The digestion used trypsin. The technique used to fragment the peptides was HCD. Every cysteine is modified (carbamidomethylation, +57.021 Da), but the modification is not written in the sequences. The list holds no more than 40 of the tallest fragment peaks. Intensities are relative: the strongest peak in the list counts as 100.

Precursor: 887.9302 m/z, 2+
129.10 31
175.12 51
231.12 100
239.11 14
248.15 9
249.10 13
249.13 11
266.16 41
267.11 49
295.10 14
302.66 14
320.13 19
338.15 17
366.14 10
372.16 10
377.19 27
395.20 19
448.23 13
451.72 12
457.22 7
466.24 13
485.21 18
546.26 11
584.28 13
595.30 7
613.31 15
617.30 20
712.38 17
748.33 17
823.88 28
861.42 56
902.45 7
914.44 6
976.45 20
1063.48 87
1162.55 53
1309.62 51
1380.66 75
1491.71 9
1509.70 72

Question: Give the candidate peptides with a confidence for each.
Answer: KHEAFVSDLMAQQDR
Conf.: 0.99

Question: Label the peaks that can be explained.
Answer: 175.12 -> y1 | 239.11 -> internal HE-CO | 248.15 -> b2-H2O | 249.10 -> internal HE-H2O | 249.13 -> b2-NH3 | 266.16 -> b2 | 267.11 -> internal HE | 320.13 -> internal HEA-H2O | 338.15 -> internal HEA | 377.19 -> b3-H2O | 395.20 -> b3 | 448.23 -> b4-H2O | 466.24 -> b4 | 485.21 -> internal HEAF | 546.26 -> y4 | 595.30 -> b5-H2O | 613.31 -> b5 | 617.30 -> y5 | 712.38 -> b6 | 748.33 -> y6 | 823.88 -> y14^2 | 861.42 -> y7 | 914.44 -> b8 | 976.45 -> y8 | 1063.48 -> y9 | 1162.55 -> y10 | 1309.62 -> y11 | 1380.66 -> y12 | 1509.70 -> y13